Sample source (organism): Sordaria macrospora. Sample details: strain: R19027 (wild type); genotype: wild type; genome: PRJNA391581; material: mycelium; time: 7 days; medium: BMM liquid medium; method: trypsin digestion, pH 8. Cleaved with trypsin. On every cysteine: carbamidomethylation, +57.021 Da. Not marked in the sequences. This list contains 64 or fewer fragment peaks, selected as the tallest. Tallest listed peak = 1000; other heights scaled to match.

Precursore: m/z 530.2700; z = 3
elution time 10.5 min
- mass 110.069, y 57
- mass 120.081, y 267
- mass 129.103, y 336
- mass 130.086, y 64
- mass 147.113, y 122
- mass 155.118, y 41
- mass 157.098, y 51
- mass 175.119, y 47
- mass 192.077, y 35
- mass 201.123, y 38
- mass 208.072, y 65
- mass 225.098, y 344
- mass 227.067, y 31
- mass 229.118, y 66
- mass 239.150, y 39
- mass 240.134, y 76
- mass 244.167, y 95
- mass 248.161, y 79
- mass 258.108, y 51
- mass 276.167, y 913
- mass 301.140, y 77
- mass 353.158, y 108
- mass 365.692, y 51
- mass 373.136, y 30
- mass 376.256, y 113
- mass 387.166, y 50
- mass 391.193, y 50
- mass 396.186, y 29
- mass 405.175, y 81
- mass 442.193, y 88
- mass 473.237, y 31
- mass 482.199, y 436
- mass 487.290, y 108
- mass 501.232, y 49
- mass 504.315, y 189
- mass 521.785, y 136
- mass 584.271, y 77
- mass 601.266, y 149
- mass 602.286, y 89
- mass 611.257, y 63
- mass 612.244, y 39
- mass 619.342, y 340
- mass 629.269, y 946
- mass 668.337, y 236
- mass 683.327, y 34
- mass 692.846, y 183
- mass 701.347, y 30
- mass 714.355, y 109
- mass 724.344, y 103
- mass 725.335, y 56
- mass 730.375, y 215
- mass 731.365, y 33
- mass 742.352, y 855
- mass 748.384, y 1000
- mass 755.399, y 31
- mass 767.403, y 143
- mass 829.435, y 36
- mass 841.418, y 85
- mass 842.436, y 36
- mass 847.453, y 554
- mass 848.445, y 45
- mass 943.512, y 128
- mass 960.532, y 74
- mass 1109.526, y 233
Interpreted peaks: 147.11: y1; 248.16: y2; 376.26: y3; 504.32: y4; 619.34: y5; 748.38: y6; 847.45: y7; 960.53: y8; 225.10: b2; 353.16: b3; 482.20: b4; 629.27: b5; 742.35: b6; 841.42: b7; 129.10: y1-H2O; 130.09: y1-NH3; 487.29: y4-NH3; 730.38: y6-H2O; 365.69: y6-H2O²⁺; 829.44: y7-H2O; 943.51: y8-NH3; 611.26: b5-H2O; 612.24: b5-NH3; 724.34: b6-H2O; 714.36: a6; 201.12: int. VE-CO; 229.12: int. VE; 258.11: int. QE; 373.14: int. EDQ; 387.17: int. QEF-H2O; 405.18: int. QEF; 473.24: int. DQKT; 501.23: int. EDQK; 120.08: F immonium
First choice: SHQEFLVEDQKTK
Assignment confidence: almost certain
PTMs: none; Elemental formula: C69H109N19O24; Calculated mass: 1587.7893 Da; Error: -0.7 ppm; Cleavages seen: 11 of 12; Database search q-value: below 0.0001; From protein: DNA topoisomerase I (SMACR_04614, A0A8S8ZYZ8); Neutral mass: 1587.788 Da; Residues whose order the peaks leave open: S1-H2